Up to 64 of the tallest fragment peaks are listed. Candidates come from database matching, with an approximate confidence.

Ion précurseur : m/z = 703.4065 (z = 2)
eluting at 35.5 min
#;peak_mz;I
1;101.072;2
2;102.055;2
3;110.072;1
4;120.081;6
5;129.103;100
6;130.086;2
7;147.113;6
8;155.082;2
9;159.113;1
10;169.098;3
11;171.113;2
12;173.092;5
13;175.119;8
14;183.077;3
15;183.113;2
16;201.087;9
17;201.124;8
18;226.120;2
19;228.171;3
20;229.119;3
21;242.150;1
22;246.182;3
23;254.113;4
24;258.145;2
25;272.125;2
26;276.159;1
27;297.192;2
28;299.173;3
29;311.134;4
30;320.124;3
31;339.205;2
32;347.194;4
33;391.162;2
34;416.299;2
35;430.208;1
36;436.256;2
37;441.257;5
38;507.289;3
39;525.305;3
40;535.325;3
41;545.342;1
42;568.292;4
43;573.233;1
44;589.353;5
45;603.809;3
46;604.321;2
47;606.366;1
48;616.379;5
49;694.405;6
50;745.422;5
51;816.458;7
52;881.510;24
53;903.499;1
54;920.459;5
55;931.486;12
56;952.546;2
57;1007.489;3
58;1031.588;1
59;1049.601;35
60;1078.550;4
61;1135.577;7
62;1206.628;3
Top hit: EVKPAPPQLVAEK - 99%
Molecular formula: C64H108N16O19; Precursor mass error: +0.6 ppm; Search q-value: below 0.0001; Taxon: Paracoccus denitrificans; Order taken from the database: E1-V2, P6-V10
Annotation: 101.072 -> imm Q, 102.055 -> a1, 129.103 -> y1-H2O, 130.086 -> y1-NH3, 147.113 -> y1, 201.124 -> a2, 229.119 -> b2, 258.145 -> y2-H2O, 276.159 -> y2, 297.192 -> int KPA, 339.205 -> b3-H2O, 347.194 -> y3, 436.256 -> b4-H2O, 441.257 -> y8^2, 507.289 -> b5-H2O, 525.305 -> b5, 535.325 -> int PPQLV, 589.353 -> y11^2, 606.366 -> int PPQLVA, 694.405 -> prec-H2O^2, 881.510 -> y8, 952.546 -> y9, 1031.588 -> y10-H2O, 1049.601 -> y10
Likely also present: EAAGFDAEAEIKR [z=2] - 175.119 -> y1, 201.087 -> b2, 272.125 -> b3, 416.299 -> y3, 545.342 -> y4, 616.379 -> y5, 745.422 -> y6, 816.458 -> y7, 931.486 -> y8, 1078.550 -> y9, 1135.577 -> y10

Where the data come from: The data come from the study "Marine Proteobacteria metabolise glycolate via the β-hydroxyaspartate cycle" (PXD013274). The sample derives from Paracoccus denitrificans PD1222. Experimental condition: strain: PD1222; material: cells; time: mid-exponential phase; extract: SDS lysate, tryptic peptides (SP3). The digest was prepared with trypsin. For these measurements the instrument was Q Exactive.